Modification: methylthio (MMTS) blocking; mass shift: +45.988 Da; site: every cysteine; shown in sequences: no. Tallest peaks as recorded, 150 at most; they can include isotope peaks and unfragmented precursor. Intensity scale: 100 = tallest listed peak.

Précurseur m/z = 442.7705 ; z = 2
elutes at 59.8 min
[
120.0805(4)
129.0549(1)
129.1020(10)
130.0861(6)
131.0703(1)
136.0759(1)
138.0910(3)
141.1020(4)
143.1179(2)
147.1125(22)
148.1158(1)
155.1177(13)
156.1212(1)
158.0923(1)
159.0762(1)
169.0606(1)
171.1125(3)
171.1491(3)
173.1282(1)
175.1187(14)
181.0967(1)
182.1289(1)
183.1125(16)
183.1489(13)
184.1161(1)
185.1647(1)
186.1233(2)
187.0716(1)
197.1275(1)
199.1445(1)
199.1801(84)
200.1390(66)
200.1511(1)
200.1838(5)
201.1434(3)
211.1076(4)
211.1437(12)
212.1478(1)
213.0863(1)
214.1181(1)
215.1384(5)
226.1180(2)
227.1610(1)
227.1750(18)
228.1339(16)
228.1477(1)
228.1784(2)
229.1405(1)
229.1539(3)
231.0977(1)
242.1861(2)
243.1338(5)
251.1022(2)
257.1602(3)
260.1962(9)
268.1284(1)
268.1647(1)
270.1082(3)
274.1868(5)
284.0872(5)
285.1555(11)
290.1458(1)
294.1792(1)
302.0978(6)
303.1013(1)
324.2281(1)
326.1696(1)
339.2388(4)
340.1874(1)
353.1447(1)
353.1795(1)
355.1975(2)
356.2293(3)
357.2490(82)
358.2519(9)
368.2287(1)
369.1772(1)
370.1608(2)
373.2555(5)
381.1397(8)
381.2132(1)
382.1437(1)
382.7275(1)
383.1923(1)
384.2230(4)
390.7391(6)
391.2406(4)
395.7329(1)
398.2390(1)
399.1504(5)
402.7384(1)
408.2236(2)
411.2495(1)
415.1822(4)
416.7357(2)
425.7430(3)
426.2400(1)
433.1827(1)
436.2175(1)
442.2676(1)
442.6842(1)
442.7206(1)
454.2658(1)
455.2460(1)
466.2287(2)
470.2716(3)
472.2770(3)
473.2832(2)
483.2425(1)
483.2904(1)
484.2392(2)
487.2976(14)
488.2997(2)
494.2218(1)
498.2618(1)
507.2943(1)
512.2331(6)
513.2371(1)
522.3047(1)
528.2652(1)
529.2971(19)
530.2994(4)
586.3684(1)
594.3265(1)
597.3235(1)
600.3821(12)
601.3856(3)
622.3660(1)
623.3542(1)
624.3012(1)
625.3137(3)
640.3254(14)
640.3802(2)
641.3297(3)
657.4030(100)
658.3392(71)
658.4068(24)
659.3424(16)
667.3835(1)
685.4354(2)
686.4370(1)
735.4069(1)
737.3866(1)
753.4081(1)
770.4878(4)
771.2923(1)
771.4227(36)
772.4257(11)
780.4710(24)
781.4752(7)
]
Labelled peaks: y1+ = 175.1187, y2+ = 274.1868, y3+ = 373.2555, y4+ = 487.2976, y5+ = 600.3821, y6+ = 657.4030, y7+ = 770.4878, b2+ = 228.1339, b3+ = 285.1555, b4+ = 398.2390, y1-NH3+ = 158.0923, y3-NH3+ = 356.2293, y4-NH3+ = 470.2716, y6-NH3+ = 640.3802, b2-NH3+ = 211.1076, b3-NH3+ = 268.1284, b4-NH3+ = 381.2132, b6-NH3+ = 594.3265, a2+ = 200.1390, a3+ = 257.1602, int. GLNV = 384.2230, a2+ iso1 = 201.1434, y4+ iso1 = 488.2997, y5+ iso1 = 601.3856, y6+ iso1 = 658.4068
ID: NLGLNVVR (99%)
Intensity explained: 31% | Bonds covered: 7 of 7 | Residues whose order the peaks leave open: none
Probably co-isolated: LLEGDPLK/2 at m/z 442.76, with y1+ = 147.1125, b2+ = 227.1750, y2+ = 260.1962, y3+ = 357.2490, y4+ = 472.2770, b5+ = 528.2652, y5+ = 529.2971, b6+ = 625.3137, y6+ = 658.3392, y7+ = 771.4227

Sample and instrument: The sample analysed here came from Marchantia polymorpha. The peptides come from proteins digested with trypsin. The instrument in this experiment was Orbitrap Exploris 480; ions were fragmented by HCD.